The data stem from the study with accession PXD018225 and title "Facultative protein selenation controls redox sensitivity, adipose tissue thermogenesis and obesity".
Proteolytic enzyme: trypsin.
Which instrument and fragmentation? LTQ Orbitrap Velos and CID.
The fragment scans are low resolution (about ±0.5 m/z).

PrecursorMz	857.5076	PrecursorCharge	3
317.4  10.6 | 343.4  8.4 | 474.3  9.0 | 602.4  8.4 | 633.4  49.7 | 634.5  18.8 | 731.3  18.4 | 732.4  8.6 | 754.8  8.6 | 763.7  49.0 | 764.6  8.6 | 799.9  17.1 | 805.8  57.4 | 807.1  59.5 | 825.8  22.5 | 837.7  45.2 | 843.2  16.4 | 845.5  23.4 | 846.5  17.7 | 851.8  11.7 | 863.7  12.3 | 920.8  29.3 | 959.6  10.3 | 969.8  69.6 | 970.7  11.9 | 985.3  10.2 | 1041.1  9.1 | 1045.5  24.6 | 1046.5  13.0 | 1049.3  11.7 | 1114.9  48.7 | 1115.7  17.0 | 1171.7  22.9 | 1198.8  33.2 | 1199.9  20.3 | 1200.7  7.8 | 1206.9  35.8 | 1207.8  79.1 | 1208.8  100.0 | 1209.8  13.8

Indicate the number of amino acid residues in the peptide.
Number of residues: 16.

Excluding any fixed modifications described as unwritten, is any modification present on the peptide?
Yes. Present: a TMT 6/10/11-plex tag on the N-terminus, a TMT 6/10/11-plex tag on K10 and a TMT 6/10/11-plex tag on K15.

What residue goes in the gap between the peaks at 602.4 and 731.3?
The residue matching the gap of 128.9 is glutamate (E), residue mass 129.0.

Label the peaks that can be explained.
  633.4 y3+ +TK[TMT6plex]R
  317.4 y3++
  845.5 y5+ +PD
  763.7 y9++
  920.8 y12++ +EGQ
  985.3 y13++ +E
  1049.3 y14++ +Q
  1114.9 y15++ +M
  343.4 b1+ +[TMT6plex]-I
  474.3 b2+ +M
  602.4 b3+ +Q
  731.3 b4+ +E
  1045.5 b7+ +EGQ
  807.1 b10++ +PLK[TMT6plex]
  863.7 b11++ +L
  969.8 b13++ +PD
  1198.8 b15++ +TK[TMT6plex]
  851.8 prec-H2O+++
  634.5 y3+ 13C
  732.4 b4+ 13C
  1046.5 b7+ 13C

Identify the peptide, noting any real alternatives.
[TMT6plex]-IMQEEGQPLK[TMT6plex]LPDTK[TMT6plex]R - near certain, 99%